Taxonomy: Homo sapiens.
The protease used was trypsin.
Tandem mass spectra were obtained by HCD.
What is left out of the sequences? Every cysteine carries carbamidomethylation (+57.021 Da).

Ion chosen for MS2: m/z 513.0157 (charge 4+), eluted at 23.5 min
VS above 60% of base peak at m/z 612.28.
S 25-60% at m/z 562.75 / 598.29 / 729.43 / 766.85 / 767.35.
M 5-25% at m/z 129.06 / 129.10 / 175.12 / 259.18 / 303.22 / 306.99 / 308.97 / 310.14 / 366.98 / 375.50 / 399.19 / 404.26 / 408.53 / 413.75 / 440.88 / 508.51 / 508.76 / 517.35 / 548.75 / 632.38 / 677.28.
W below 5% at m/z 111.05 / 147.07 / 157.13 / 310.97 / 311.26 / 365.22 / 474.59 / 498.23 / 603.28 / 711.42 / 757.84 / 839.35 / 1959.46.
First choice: RDHSNNDREVPPDLTKR
Match confidence: 0.99
Other candidates: n/a
Modifications: none | Elemental formula: C83H137N31O30 | Bonds covered: 10 of 16 | Measured neutral mass: 2048.034 Da | Residues the ladder does not order: R1-D7
Fragment ions:
- y1, 175.12
- y2, 303.22
- y3, 404.26
- y4, 517.35
- y4(2+), 259.18
- y5, 632.38
- y6, 729.43
- y6(2+), 365.22
- y7(2+), 413.75
- b7, 839.35
- b8(2+), 498.23
- b9(2+), 562.75
- b9(3+), 375.50
- b10(2+), 612.28
- b10(3+), 408.53
- b11(3+), 440.88
- b13(2+), 766.85
- y6-H2O, 711.42
- b10-H2O(2+), 603.28
- b13-H2O(2+), 757.84
- precursor-H2O(4+), 508.51
- precursor-NH3(4+), 508.76
- internal PPD, 310.14
- b13(2+) 13C, 767.35